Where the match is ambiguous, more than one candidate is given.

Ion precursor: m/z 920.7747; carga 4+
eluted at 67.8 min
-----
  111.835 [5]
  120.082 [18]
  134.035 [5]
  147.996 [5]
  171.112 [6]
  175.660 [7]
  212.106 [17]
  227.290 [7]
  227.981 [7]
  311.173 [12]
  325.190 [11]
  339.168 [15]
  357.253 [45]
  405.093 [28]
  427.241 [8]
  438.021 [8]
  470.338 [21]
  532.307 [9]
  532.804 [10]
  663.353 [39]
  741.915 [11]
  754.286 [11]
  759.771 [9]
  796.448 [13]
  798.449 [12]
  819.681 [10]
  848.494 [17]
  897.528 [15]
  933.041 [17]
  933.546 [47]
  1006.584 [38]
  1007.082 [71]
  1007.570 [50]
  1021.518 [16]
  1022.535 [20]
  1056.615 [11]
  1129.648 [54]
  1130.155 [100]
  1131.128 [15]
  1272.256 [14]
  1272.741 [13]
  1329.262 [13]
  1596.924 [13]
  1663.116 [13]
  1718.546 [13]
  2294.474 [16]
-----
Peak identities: 357.253: y3 | 470.338: y4 | 741.915: y12^2 | 897.528: y15^2 | 933.041: y16^2 | 1006.584: y17^2 | 1129.648: y19^2 | 339.168: b3-NH3 | 663.353: b6-NH3 | 1021.518: b9-NH3 | 325.190: internal NLP | 120.082: immonium F | 1007.082: y17^2 iso1 | 1130.155: y19^2 iso1
Candidate peptides:
- QNLPNLMNLIATVFVFAVVIYFQGFRVDLPIK, probable, 90%
Mods: none | Mass error: +9.0 ppm | Matched intensity: 51% | Backbone bonds with an ion: 7 of 31 | Taxon: Homo sapiens | Residues the ladder does not order: Q1-V13, F14-V15, V18-I20, Y21-D28, P30-K32

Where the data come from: Biological source: Homo sapiens. Enzyme used for proteolysis: trypsin. Fragmentation was done with HCD.